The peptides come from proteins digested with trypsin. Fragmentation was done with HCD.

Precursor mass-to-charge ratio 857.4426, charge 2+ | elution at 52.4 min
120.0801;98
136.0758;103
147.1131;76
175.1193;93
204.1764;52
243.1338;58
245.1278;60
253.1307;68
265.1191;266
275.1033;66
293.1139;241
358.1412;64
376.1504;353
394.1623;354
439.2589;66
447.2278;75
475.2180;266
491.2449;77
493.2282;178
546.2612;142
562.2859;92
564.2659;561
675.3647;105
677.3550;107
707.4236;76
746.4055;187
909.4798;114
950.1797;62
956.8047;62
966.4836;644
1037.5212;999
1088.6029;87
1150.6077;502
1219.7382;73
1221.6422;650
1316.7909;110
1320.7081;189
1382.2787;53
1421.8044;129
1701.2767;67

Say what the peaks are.
imm Y 136.08
y1 175.12
a2 265.12
b2-H2O 275.10
b2 293.11
b3-H2O 376.15
b3 394.16
b4-H2O 475.22
y4 491.24
b4 493.23
b5-H2O 546.26
y5 562.29
b5 564.27
y6 675.36
b6 677.36
y7 746.41
y9 966.48
y10 1037.52
y11 1150.61
y12 1221.64
y13 1320.71

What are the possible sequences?
  (ac)-SYTVAIAGYALAQMGR (0.90)

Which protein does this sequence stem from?
Complement C3 (C3, P01024), residues 1186 to 1201.